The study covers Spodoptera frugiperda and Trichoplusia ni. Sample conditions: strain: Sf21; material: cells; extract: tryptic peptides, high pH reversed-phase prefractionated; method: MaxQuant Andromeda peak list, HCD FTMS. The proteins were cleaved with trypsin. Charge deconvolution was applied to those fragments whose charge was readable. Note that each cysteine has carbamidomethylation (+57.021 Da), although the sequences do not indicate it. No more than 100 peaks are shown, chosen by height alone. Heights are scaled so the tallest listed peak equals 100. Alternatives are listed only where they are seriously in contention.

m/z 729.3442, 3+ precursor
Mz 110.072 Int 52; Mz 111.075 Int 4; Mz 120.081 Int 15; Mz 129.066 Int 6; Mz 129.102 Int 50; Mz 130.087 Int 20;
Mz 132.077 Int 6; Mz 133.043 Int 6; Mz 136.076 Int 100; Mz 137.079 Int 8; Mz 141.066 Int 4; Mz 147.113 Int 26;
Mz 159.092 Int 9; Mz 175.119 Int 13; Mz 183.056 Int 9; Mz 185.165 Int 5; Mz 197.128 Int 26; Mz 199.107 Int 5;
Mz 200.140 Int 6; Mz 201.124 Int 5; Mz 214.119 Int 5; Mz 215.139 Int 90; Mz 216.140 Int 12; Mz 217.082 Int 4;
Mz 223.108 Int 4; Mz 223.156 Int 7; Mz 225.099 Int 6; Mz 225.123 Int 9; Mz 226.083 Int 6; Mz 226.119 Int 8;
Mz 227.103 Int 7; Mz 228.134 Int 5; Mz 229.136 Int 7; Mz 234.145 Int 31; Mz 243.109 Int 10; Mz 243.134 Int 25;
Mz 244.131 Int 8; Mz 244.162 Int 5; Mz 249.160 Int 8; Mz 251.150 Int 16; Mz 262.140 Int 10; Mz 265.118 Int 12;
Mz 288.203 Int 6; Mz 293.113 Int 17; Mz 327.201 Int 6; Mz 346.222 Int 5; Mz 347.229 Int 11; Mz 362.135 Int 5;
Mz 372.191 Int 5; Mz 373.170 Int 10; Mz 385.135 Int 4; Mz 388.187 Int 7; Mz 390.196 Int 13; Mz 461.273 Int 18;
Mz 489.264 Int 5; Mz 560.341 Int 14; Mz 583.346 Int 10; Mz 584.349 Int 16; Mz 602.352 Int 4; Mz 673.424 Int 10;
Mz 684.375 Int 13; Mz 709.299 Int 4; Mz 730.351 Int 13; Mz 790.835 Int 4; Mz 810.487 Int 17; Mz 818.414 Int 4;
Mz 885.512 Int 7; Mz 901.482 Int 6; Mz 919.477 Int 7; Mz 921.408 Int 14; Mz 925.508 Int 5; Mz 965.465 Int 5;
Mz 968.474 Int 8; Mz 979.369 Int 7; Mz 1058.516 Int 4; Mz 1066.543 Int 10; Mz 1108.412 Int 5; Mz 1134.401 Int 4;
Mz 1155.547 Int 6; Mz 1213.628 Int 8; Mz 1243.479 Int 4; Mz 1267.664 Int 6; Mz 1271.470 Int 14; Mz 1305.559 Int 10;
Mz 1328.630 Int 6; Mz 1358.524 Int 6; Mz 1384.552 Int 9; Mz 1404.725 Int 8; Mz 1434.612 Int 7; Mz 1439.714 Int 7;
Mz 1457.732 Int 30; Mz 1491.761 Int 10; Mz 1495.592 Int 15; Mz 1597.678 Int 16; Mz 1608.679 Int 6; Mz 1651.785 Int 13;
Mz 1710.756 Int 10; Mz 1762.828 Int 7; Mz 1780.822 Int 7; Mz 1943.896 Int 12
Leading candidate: ELYECSHDNLDHLVNISK
Certainty: 99%
Mods: only the fixed ones
Chemical formula: C93H144N26O33S
Monoisotopic mass: 2185.0110 Da
Mass error: -0.1 ppm
Explained intensity: 57%
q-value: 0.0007
Precursor neutral mass: 2185.011 Da
Annotation: 147.113 y1; 234.145 y2; 347.229 y3; 461.273 y4; 560.341 y5; 673.424 y6; 810.487 y7; 925.508 y8; 1267.664 y11; 1404.725 y12; 1491.761 y13; 1651.785 y14; 1780.822 y15; 1943.896 y16; 243.134 b2; 129.102 y1-H2O; 130.087 y1-NH3; 1762.828 y15-H2O; 225.123 b2-H2O; 388.187 b3-H2O; 1358.524 b11-H2O; 1495.592 b12-H2O; 1608.679 b13-H2O; 215.139 a2; 200.140 int(NL-CO); 201.124 int(IS); 214.119 int(VN); 223.156 int(HL-CO); 225.099 int(SH); 228.134 int(NL); 251.150 int(HL); 265.118 int(YE-CO); 293.113 int(YE); 327.201 int(LVN); 110.072 H immonium; 133.043 C(cam) immonium; 136.076 Y immonium; 111.075 H immonium+i; 137.079 Y immonium+i